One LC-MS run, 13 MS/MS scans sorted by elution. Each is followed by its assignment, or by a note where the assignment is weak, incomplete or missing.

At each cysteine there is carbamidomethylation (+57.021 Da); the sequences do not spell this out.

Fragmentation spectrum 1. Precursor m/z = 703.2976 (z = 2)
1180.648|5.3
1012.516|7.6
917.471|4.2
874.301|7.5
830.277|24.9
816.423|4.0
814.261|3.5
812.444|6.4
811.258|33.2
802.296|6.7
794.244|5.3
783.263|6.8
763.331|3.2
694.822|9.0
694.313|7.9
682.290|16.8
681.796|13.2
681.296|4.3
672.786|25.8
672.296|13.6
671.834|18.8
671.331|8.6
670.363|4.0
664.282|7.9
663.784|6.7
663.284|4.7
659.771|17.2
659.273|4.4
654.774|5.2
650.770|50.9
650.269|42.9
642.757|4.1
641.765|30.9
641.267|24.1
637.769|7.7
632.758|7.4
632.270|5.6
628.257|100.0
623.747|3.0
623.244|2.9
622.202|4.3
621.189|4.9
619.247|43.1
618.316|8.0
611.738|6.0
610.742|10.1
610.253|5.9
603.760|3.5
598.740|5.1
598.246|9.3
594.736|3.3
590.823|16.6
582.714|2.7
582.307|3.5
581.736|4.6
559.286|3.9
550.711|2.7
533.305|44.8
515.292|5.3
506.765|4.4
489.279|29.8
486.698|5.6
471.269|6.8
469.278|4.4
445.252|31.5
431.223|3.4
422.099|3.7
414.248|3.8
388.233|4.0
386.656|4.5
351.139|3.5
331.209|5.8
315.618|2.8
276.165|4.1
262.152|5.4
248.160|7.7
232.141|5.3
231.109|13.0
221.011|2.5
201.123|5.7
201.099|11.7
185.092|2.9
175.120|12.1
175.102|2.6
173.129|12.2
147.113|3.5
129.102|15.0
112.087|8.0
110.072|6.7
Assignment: unidentified

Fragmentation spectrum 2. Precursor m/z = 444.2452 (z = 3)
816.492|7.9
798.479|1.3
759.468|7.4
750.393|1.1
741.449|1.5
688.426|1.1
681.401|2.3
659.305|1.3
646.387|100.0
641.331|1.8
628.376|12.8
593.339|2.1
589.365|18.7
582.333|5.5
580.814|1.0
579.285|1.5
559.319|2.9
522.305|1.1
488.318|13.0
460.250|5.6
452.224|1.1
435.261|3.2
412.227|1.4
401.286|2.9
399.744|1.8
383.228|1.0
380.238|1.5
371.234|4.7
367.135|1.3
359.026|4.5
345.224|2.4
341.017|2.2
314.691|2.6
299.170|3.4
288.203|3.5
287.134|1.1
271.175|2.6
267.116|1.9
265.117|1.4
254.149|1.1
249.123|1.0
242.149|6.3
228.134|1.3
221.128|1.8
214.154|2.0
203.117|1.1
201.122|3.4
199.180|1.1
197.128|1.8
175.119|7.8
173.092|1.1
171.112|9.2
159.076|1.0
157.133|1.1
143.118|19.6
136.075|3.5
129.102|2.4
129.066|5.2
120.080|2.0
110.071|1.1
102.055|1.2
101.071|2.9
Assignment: unknown
Several fragments fit a peptide of similar m/z: AGIGTSLIR (2+), giving b2 129.066, y1 175.119, b3 242.149, y2 288.203, b4 299.170, y3 401.286, y4 488.318, y5 589.365, y6 646.387, y7 759.468, y8 816.492

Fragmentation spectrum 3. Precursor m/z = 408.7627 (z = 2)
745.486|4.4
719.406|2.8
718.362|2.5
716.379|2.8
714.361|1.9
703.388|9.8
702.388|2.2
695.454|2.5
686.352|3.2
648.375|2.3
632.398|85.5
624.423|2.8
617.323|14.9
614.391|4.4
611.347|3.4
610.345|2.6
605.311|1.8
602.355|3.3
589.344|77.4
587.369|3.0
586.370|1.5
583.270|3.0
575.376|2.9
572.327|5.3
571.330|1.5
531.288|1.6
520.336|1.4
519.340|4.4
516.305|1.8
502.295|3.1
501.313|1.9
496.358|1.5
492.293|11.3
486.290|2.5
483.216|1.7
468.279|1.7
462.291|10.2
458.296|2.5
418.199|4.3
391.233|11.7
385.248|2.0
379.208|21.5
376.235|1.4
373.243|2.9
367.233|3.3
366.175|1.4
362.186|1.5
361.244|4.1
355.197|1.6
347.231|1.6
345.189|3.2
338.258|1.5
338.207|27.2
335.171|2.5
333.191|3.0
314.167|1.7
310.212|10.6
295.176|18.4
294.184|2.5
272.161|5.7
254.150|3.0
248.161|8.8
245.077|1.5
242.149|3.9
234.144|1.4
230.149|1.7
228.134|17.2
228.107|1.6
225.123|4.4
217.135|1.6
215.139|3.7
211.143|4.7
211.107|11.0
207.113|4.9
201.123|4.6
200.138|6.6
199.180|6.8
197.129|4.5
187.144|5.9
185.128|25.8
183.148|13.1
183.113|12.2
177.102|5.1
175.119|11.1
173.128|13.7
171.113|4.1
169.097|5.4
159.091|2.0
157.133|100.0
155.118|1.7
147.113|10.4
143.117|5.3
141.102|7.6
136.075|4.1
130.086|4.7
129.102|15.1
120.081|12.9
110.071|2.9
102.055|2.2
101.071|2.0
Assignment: ALGITLTK (0.98)
Chemical formula: C37H69N9O11; Calculated monoisotopic mass: 815.5117 Da; Share of listed intensity explained: 37%
Fragment ions:
147.113	y1
248.161	y2
361.244	y3
462.291	y4
575.376	y5
632.398	y6
745.486	y7
373.243	y7 2+
185.128	b2
242.149	b3
129.102	y1-H2O
130.086	y1-NH3
230.149	y2-H2O
614.391	y6-H2O
157.133	a2
254.150	GIT-H2O internal
272.161	GIT internal

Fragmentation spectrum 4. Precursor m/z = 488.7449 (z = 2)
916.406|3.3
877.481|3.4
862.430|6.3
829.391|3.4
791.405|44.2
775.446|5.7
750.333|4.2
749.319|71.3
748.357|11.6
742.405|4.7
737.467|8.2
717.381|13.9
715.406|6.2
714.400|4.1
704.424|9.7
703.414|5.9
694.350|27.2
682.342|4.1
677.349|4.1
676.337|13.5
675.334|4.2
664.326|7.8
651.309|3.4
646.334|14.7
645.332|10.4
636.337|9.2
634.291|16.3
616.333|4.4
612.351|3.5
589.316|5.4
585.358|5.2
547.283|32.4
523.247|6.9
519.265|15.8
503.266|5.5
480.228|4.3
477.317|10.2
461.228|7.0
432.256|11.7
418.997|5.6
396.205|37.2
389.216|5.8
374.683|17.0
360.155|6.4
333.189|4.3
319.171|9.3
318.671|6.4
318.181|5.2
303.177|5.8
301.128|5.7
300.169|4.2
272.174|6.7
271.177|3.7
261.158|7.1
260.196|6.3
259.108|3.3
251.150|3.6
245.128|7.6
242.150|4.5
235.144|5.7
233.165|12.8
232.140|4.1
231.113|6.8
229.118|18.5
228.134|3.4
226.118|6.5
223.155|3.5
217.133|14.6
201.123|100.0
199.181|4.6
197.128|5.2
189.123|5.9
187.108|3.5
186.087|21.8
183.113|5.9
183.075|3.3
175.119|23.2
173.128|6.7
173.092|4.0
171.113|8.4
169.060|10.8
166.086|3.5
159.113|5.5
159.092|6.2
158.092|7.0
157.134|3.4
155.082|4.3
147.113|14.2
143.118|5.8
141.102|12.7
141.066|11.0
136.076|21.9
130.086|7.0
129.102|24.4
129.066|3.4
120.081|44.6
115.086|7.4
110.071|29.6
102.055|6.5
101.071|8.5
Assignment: ANPFDLSGR (0.99)
Chemical formula: C42H65N13O14; Calculated monoisotopic mass: 975.4774 Da; Share of listed intensity explained: 27%
Fragment ions:
175.119	y1
232.140	y2
319.171	y3
432.256	y4
547.283	y5
694.350	y6
791.405	y7
396.205	y7 2+
186.087	b2
676.337	y6-H2O
169.060	b2-NH3
158.092	a2
480.228	parent-NH3 2+
360.155	PFD internal
120.081	Imm-F

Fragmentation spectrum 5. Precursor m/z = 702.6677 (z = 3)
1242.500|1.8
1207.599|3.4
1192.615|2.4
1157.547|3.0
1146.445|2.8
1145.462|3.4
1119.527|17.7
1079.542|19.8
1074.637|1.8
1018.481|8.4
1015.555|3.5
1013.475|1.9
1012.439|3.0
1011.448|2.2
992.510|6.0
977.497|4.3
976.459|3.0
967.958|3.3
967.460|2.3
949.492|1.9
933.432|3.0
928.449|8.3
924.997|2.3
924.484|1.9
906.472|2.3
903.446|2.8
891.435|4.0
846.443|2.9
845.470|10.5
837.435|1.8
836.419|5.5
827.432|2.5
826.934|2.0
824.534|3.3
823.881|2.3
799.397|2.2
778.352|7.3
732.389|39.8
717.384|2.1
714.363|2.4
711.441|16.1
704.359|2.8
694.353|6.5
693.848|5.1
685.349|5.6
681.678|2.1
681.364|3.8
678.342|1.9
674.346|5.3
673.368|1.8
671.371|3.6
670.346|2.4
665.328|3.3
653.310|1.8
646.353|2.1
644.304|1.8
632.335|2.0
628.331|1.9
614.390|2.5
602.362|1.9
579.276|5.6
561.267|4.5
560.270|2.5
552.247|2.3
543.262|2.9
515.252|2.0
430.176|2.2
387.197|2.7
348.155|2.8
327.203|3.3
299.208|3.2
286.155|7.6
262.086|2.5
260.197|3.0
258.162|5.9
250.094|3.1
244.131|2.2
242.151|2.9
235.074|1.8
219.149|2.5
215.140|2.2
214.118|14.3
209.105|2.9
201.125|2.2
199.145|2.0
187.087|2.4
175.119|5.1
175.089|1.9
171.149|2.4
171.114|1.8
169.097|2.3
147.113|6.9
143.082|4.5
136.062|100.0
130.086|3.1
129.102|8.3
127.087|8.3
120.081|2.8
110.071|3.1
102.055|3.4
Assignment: unknown
Several fragments fit a peptide of similar m/z: AAALSM(ox)IPTSTGAAK (2+), giving b2 143.082, y1 147.113, b3 214.118, b4 327.203, b6 561.267, y8 732.389, y9 845.470, y10 992.510, y11 1079.542

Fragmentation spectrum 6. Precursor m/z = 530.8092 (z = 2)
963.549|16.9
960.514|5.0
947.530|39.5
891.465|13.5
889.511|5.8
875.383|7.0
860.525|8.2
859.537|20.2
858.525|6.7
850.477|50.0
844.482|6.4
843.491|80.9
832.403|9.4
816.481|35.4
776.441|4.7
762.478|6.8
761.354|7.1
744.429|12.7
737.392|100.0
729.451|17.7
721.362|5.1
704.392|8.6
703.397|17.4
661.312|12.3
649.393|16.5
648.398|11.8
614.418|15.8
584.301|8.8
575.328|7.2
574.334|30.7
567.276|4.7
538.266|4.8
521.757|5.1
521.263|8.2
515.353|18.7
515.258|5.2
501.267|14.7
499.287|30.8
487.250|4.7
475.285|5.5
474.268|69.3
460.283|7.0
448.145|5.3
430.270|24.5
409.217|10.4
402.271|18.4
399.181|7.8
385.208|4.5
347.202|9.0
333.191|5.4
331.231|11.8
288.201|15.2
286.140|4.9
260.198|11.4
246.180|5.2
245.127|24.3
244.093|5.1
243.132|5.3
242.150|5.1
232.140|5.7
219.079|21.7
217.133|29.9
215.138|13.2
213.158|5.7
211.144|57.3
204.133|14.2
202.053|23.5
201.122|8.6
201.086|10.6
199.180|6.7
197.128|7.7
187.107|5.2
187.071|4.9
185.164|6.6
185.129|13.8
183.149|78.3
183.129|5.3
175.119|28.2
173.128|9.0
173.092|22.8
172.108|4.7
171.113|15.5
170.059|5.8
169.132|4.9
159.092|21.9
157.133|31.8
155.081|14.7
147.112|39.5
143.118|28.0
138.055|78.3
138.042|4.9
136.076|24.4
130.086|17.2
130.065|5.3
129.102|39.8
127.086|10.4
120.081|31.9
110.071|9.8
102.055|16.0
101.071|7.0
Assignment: IPIYNLATR (0.98)
Chemical formula: C49H81N13O13; Calculated monoisotopic mass: 1059.6077 Da; Share of listed intensity explained: 29%
Fragment ions:
175.119	y1
347.202	y3
460.283	y4
574.334	y5
737.392	y6
850.477	y7
947.530	y8
474.268	y8 2+
211.144	b2
584.301	b5-NH3
183.149	a2
136.076	Imm-Y
Further peaks fit a co-eluting peptide: AM(ox)NDVLAALK (2+), giving y1 147.112, b2 219.079, y2 260.198, y3 331.231, y4 402.271, y5 515.353, y6 614.418, y7 729.451, y8 843.491

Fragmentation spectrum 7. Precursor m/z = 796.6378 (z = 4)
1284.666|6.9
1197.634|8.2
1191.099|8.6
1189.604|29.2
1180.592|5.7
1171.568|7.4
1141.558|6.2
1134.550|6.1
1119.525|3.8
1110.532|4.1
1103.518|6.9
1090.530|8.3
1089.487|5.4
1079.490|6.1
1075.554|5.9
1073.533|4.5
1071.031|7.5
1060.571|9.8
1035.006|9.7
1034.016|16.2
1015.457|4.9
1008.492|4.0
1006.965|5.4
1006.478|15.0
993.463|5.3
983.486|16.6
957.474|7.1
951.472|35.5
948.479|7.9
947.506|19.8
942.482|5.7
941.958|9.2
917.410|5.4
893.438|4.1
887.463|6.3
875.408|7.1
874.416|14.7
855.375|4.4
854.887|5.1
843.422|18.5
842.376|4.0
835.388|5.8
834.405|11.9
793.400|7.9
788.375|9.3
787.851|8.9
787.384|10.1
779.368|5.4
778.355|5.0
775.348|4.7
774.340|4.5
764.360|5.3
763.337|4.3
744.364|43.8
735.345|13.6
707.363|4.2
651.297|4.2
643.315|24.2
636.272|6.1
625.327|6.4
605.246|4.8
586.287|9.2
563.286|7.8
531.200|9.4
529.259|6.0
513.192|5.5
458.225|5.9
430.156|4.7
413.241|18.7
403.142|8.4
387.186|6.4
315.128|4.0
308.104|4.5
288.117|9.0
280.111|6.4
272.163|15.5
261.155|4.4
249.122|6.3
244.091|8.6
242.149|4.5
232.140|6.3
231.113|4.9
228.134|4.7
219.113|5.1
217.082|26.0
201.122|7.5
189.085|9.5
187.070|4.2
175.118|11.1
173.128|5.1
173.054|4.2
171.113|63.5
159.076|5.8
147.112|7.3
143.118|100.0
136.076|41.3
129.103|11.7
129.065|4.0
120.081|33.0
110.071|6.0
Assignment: no confident match

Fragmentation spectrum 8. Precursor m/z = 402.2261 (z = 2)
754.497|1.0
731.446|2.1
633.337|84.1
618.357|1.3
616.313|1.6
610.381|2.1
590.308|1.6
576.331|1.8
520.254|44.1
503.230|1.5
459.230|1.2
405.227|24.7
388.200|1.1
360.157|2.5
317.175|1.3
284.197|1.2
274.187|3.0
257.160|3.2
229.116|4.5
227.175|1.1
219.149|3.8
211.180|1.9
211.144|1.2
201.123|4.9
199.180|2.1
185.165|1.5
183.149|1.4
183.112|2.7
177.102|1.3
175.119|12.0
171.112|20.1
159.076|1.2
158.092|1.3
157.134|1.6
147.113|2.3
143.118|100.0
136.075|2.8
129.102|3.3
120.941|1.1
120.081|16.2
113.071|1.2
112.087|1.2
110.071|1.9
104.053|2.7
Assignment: GILDMVR (0.80)
Fragment ions:
175.119	y1
274.187	y2
405.227	y3
520.254	y4
633.337	y5
317.175	y5 2+
171.112	b2
284.197	b3
158.092	y1-NH3
257.160	y2-NH3
388.200	y3-NH3
503.230	y4-NH3
616.313	y5-NH3
143.118	a2
199.180	IL-CO internal
201.123	LD-CO internal
227.175	IL internal
229.116	LD internal
360.157	LDM internal
459.230	LDMV internal
104.053	Imm-M
112.087	Imm-R-NH3

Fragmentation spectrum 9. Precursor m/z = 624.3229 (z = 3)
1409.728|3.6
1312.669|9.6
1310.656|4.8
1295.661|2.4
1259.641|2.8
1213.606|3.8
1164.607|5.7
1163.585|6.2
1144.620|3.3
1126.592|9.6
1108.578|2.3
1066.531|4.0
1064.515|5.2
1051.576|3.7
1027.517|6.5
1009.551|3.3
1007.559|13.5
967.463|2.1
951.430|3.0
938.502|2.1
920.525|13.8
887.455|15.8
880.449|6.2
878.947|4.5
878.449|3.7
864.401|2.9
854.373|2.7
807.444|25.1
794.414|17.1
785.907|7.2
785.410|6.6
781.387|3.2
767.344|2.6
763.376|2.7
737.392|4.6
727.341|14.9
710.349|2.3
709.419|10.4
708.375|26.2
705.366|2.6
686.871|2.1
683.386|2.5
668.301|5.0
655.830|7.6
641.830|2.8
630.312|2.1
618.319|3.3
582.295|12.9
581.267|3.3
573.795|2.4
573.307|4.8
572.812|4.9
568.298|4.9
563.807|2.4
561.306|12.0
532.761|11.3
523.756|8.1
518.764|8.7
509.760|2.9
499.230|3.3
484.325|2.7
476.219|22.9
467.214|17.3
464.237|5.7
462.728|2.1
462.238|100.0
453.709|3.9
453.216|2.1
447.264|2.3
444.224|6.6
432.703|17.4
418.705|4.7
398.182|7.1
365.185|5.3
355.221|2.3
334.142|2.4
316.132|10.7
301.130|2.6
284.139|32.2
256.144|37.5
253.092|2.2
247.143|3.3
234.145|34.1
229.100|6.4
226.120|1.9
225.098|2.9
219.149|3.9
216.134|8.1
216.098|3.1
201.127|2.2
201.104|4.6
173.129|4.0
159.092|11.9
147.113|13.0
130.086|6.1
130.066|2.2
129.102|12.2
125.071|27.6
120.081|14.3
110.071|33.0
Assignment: unknown

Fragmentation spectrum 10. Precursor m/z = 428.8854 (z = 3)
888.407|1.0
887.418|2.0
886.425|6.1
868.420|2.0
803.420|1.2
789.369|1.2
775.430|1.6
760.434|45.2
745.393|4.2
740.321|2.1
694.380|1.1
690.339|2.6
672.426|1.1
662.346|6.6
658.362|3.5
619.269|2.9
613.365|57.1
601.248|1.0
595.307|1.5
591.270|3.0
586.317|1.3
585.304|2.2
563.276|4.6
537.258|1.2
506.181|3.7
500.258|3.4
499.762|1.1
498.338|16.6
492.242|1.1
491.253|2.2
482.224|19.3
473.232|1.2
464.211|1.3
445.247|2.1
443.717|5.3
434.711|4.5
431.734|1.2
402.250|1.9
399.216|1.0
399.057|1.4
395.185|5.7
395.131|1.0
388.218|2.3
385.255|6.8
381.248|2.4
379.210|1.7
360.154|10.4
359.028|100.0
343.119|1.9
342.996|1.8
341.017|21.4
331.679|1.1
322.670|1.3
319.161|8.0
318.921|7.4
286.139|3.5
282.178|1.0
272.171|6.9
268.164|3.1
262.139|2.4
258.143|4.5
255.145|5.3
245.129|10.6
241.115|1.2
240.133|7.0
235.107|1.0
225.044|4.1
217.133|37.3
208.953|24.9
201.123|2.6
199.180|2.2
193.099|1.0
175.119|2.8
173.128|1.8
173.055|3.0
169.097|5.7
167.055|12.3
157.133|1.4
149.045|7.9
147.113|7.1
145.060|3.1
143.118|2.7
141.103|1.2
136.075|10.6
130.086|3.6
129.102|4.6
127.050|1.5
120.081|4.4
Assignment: no peptide assigned

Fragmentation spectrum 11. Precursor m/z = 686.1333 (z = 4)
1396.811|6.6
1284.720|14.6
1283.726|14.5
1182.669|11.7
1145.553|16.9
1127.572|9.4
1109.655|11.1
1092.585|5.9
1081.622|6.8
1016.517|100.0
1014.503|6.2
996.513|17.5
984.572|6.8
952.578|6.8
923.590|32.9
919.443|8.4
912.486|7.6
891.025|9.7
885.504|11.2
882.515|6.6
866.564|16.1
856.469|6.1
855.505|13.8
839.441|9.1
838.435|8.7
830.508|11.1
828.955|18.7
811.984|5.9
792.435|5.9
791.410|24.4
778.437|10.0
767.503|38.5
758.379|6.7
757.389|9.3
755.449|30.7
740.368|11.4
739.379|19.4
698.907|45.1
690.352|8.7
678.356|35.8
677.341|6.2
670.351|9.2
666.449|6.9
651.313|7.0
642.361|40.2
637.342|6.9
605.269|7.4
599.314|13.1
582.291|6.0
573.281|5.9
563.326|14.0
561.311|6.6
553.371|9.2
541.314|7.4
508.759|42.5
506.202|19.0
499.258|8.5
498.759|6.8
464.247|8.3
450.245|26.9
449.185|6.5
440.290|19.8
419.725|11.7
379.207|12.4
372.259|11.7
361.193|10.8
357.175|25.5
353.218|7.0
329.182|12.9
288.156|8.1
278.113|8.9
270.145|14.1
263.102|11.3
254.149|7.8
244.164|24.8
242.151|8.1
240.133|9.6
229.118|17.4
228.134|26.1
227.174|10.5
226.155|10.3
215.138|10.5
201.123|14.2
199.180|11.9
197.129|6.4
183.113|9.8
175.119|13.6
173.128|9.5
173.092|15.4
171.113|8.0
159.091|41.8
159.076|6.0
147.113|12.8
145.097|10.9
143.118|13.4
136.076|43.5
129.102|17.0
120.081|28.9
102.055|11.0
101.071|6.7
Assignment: not identified

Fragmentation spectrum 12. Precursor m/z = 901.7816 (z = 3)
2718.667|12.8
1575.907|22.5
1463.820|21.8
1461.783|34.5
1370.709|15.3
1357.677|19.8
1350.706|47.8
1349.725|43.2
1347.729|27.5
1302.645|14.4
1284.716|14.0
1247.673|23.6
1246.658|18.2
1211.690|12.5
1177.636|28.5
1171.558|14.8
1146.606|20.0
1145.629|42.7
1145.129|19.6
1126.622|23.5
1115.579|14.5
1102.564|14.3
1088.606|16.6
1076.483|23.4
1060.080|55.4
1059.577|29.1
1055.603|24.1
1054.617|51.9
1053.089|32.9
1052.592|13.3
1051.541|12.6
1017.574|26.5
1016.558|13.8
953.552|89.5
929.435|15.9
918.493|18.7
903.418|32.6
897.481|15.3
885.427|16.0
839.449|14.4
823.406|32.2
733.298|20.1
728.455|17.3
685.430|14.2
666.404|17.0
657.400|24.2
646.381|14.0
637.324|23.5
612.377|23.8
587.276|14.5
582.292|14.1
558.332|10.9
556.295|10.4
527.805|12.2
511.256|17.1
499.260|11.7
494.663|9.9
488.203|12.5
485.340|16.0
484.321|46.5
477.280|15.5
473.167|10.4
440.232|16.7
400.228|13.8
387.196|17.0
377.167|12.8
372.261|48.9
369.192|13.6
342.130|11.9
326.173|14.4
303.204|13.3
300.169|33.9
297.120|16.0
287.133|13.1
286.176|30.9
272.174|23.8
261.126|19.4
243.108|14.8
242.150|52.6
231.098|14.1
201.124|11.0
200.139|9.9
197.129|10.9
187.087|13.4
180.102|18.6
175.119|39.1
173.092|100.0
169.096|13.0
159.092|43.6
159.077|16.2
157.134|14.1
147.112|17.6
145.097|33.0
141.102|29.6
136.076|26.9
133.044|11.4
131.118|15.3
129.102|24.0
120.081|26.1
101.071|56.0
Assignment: not identified

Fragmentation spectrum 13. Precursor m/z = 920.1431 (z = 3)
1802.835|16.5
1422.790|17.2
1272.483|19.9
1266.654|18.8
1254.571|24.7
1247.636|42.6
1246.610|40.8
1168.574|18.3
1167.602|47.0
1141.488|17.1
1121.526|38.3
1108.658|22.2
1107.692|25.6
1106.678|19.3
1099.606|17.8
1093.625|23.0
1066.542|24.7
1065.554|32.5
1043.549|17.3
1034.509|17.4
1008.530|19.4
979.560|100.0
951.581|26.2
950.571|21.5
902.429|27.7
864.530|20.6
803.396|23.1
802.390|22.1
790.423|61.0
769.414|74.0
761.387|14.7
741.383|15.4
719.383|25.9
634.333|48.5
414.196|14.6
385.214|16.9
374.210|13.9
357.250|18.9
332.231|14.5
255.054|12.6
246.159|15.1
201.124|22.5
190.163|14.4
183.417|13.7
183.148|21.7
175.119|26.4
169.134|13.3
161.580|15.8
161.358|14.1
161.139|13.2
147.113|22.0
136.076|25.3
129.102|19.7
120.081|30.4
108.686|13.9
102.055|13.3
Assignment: no reliable match

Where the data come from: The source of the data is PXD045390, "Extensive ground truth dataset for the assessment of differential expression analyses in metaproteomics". Peptides were generated by digestion with trypsin. MS/MS on Orbitrap Exploris 480, fragmentation by HCD.